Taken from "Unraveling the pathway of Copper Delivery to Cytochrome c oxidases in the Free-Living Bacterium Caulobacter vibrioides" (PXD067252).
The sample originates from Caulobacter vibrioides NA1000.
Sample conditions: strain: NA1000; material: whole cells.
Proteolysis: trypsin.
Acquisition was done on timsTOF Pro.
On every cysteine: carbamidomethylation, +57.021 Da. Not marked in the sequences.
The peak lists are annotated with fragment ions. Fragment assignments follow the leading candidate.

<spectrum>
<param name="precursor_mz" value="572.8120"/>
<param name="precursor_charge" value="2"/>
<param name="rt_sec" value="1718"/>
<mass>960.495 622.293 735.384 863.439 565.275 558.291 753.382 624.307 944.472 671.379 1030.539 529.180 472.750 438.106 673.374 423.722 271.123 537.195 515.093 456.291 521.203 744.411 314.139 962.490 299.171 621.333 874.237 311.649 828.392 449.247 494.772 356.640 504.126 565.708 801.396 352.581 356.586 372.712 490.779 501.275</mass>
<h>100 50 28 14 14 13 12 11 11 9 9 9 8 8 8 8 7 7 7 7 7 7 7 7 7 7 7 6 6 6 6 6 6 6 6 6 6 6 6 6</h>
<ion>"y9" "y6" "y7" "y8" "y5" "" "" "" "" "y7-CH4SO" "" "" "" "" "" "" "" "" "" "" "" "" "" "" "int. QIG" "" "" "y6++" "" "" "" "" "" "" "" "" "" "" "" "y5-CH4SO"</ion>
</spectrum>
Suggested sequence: AIPQIGSM[+15.9949]VGR (prob. 0.99)
Theoretical neutral mass: 1143.6070 Da; Bonds covered: 5 of 10; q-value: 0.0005; Protein: Cyclic di-GMP effector protein PopA (popA, A0A0H3C8I4); Residues the ladder does not order: A1-I2, S7-R11